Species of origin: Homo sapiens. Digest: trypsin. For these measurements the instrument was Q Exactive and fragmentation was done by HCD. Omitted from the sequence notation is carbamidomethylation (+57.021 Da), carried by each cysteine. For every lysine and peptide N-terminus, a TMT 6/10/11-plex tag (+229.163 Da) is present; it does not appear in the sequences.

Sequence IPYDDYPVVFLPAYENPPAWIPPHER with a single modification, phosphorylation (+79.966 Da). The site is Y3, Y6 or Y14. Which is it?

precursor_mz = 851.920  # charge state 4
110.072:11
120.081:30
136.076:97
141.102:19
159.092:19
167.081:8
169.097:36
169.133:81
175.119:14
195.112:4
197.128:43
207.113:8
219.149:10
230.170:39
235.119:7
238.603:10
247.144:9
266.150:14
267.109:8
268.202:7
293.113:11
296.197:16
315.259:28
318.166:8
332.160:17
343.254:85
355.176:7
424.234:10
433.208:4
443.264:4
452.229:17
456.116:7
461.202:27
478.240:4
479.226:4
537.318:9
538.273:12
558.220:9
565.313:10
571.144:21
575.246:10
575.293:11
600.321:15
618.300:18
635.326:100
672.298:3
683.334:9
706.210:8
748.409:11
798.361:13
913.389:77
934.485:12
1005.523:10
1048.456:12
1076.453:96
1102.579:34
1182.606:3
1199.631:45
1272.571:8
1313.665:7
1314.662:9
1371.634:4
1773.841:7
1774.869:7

The ion evidence from b(3) at 683.334, b(4) at 798.361 and b(5) at 913.389 matches a modified Y3 and not a modification on Y6. What is seen for b(4) at 798.361, b(5) at 913.389 and b(6) at 1076.453 fits Y3 and does not fit Y14. With the modification at Y3, the peptide reads IPY(ph)DDYPVVFLPAYENPPAWIPPHER.

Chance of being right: 99%
Ion assignments: 635.33 -> y(5) | 136.08 -> immonium Y | 1076.45 -> b(6) | 343.25 -> b(1) | 169.13 -> int PV-CO | 913.39 -> b(5) | 1199.63 -> y(10) | 197.13 -> int PV | 230.17 -> cleaved tag | 169.10 -> int PA | 1102.58 -> y(9) | 120.08 -> immonium F | 315.26 -> a(1) | 461.20 -> int PAYE | 571.14 -> int PY(ph)DD | 159.09 -> immonium W | 141.10 -> int PA-CO | 618.30 -> y(5)-NH3 | 332.16 -> int PAY | 452.23 -> int PPAW | 296.20 -> int PVV | 600.32 -> y(10)^2 | 175.12 -> y(1) | 266.15 -> int PPA | 798.36 -> b(4) | 1048.46 -> a(6) | 538.27 -> y(4) | 934.49 -> y(7) | 110.07 -> immonium H | 293.11 -> int YE | 748.41 -> y(6) | 219.15 -> int VF-CO | 1005.52 -> y(8) | 565.31 -> int PPAWI | 575.25 -> int PAYEN | 1314.66 -> y(11) isotope | 247.14 -> int VF | 683.33 -> b(3) | 1272.57 -> b(8) | 318.17 -> y(5)^2 | 267.11 -> int HE | 235.12 -> int PH | 456.12 -> int PY(ph)D | 1313.67 -> y(11) | 355.18 -> int PAW | 195.11 -> int PP | 1371.63 -> b(9) | 443.26 -> int PVVF | 672.30 -> int PAYENP | 1182.61 -> y(10)-NH3